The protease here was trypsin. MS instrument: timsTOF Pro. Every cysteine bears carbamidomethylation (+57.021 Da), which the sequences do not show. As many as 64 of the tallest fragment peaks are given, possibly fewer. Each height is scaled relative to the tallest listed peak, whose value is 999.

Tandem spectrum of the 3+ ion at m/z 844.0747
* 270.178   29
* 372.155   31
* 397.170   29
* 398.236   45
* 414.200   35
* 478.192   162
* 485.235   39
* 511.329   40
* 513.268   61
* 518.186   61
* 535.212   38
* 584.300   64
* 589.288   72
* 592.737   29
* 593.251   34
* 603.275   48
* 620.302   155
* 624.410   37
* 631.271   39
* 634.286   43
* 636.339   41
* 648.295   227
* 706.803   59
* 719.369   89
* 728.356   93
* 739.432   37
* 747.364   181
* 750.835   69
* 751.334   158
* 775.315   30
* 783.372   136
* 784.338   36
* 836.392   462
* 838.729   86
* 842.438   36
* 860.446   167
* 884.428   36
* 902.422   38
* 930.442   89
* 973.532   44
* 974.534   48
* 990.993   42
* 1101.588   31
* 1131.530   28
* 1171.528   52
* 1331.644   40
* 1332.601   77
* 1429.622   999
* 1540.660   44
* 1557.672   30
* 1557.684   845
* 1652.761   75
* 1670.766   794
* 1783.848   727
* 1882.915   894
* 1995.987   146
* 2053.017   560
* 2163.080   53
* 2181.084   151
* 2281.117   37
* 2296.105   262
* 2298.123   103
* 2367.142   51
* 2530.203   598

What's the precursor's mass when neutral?
The m/z less the proton mass (1.00728), all multiplied by 3, is 2529.202 Da.

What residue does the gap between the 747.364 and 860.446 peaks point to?
They sit 113.082 apart, and that matches leucine or isoleucine (L/I) (residue mass 113.084).

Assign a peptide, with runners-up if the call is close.
YADQGLVILGAPCNQFGHQENAK
Estimated confidence: 0.99

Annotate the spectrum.
y5 at 589.29, y7 at 783.37, y8 at 930.44, y12 at 1429.62, y13++ at 750.84, y14 at 1557.68, y15 at 1670.77, y16 at 1783.85, y17 at 1882.92, y18 at 1995.99, y19 at 2053.02, y20 at 2181.08, y21 at 2296.11, y22 at 2367.14, b4 at 478.19, b5 at 535.21, b6 at 648.30, b7 at 747.36, b8 at 860.45, b9 at 973.53, b11 at 1101.59, y12-NH3++ at 706.80, y14-NH3 at 1540.66, y15-H2O at 1652.76, y20-H2O at 2163.08, b5-NH3 at 518.19, b6-NH3 at 631.27, b8-H2O at 842.44, a6 at 620.30, a7 at 719.37, precursor at 2530.20, int. GLV at 270.18, int. QGLV at 398.24, int. DQGL at 414.20, b9 13C at 974.53